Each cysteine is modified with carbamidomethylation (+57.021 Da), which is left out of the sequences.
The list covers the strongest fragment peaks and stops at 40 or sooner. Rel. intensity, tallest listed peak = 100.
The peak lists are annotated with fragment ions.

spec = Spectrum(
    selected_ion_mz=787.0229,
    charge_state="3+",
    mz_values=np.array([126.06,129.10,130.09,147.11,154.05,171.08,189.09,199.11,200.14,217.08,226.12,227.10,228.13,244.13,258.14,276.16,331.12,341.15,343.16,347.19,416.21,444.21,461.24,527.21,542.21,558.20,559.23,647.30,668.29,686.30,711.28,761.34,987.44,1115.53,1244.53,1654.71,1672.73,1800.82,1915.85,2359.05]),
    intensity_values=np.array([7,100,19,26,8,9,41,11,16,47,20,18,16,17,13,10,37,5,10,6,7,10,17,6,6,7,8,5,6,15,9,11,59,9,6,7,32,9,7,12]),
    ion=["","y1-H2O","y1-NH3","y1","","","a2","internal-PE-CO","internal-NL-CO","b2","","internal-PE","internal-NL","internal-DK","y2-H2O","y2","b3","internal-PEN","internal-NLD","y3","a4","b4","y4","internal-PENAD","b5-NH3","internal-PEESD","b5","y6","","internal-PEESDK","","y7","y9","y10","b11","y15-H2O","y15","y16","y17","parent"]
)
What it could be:
- SENLDKPEESDKPENADNAEK (99%)
Molecular formula: C95H151N27O43 | Precursor error: +0.4 ppm | Intensity explained: 91% | Bond coverage: 13 of 20 | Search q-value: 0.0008 | Protein match: Uncharacterized protein LOC118276713 (LOC118276713, A0A9R0EQH3) | Taxon: Spodoptera frugiperda | Order not shown by the fragments: S1-E2, P7-D11, P13-E14, A16-D17

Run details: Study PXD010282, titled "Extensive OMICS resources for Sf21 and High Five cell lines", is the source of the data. Species listed for the study: Spodoptera frugiperda and Trichoplusia ni. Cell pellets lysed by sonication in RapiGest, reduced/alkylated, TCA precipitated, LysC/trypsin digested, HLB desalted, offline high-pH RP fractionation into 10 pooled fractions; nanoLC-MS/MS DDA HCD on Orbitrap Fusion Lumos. Sample details: strain: Sf21; material: cells; extract: tryptic peptides, high pH reversed-phase prefractionated; method: MaxQuant Andromeda peak list, HCD FTMS. Peptides were produced with trypsin as the protease. Note that fragments of known charge are reported as if singly charged.